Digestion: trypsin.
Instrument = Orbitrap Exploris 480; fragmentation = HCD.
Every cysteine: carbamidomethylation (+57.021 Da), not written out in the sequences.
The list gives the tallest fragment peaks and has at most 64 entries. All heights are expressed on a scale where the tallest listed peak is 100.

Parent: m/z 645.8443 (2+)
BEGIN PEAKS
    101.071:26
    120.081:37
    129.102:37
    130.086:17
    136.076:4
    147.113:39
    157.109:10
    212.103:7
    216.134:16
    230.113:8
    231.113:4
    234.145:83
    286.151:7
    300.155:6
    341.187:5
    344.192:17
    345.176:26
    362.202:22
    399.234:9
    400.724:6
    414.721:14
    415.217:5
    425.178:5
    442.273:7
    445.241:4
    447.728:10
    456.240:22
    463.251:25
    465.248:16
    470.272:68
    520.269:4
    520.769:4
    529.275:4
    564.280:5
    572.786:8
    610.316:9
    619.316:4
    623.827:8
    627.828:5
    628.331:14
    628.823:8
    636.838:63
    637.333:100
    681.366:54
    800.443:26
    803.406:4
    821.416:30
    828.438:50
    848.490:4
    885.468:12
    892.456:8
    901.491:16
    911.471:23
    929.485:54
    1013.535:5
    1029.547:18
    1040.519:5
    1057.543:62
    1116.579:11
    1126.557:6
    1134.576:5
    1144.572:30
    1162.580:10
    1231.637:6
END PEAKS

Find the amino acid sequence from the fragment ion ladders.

Given a precursor m/z of 645.8443 and a charge of 2+, the neutral mass equals 1289.674 Da.

y ladder from the C-terminus, baseline water + proton = 19.018:
y1 147.113: +128.095 = K
y2 234.145: +87.032 = S
y3 362.202: +128.057 = Q
y4 463.251: +101.049 = T
y5 610.316: +147.065 = F
y7 821.416: +211.100 = tentatively N + P, order unknown
y8 892.456: +71.040 = A
y10 1134.576: +242.120 = tentatively E + L/I, or K + N, or N + Q, order unknown
Interval from the last y ion to the full peptide (MH+): 156.11 = R

b-ion series, N-terminus onward, starting at 1.007 (a proton):
b2 286.151: +285.144 = tentatively E + R, or V + W, order unknown
b3 399.234: +113.083 = L/I
b4 470.272: +71.038 = A
b6 681.366: +211.094 = tentatively N + P, order unknown
b7 828.438: +147.072 = F
b8 929.485: +101.047 = T
b9 1057.543: +128.058 = Q
b10 1144.572: +87.029 = S
The last b ion falls 128.10 short of MH+ minus water, which corresponds to K

Joining the ladders at b 286.151 and y 1134.576: 129.04 = E

Sequence with mass gaps: RELA[211.094 Da]FTQSK. Each L may be isoleucine.

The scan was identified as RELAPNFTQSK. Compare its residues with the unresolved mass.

PN accounts for the 211.094 gap (calc. 211.096).
Total: 1289.673 Da calculated, 1289.674 Da from the precursor.

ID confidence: 99%
Interpreted peaks: Q immonium 101.071 | F immonium 120.081 | y1-H2O 129.102 | y1-NH3 130.086 | y1 147.113 | int PN 212.103 | y2-H2O 216.134 | int TQ 230.113 | y2 234.145 | b2 286.151 | b6(2+) 341.187 | y3-H2O 344.192 | y3-NH3 345.176 | y3 362.202 | b3 399.234 | b7(2+) 414.721 | y4-H2O 445.241 | b8-H2O(2+) 456.240 | y4 463.251 | b8(2+) 465.248 | b4 470.272 | b9-H2O(2+) 520.269 | b9-H2O(2+)+i 520.769 | b9(2+) 529.275 | b10-NH3(2+) 564.280 | b10(2+) 572.786 | y5 610.316 | prec-H2O(2+) 636.838 | prec-NH3(2+) 637.333 | b6 681.366 | a7 800.443 | y7-H2O 803.406 | y7 821.416 | b7 828.438 | y8 892.456 | a8 901.491 | b8-H2O 911.471 | b8 929.485 | a9 1029.547 | b9-NH3 1040.519 | b9 1057.543 | y10-H2O 1116.579 | b10-H2O 1126.557 | y10 1134.576 | b10 1144.572